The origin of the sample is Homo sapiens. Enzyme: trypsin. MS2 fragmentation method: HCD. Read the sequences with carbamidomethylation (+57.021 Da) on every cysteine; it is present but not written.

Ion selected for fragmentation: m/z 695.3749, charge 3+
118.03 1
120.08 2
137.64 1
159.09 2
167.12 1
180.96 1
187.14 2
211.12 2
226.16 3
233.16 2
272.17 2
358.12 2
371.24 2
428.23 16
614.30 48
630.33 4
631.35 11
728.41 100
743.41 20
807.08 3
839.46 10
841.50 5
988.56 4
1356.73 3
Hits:
  ARAEWPKEQFIPPYVPR (0.99)
Molecular formula: C99H146N26O24
Theoretical neutral mass: 2083.1003 Da
Precursor mass error: +1.2 ppm
Bonds covered: 9 of 16
Protein: Epidermal growth factor receptor kinase substrate 8 (EPS8, Q12929)
Position in protein: 416-432
Taxon: Homo sapiens
Neutral mass: 2083.103 Da
Explained peaks:
Imm-F	120.08
Imm-W	159.09
b2-NH3	211.12
int(PK)	226.16
y2	272.17
y3	371.24
b4	428.23
b5	614.30
int(PKEQF)	630.33
y5	631.35
y6	728.41
int(PKEQFI)	743.41
b7	839.46
y7	841.50
y8	988.56
b11	1356.73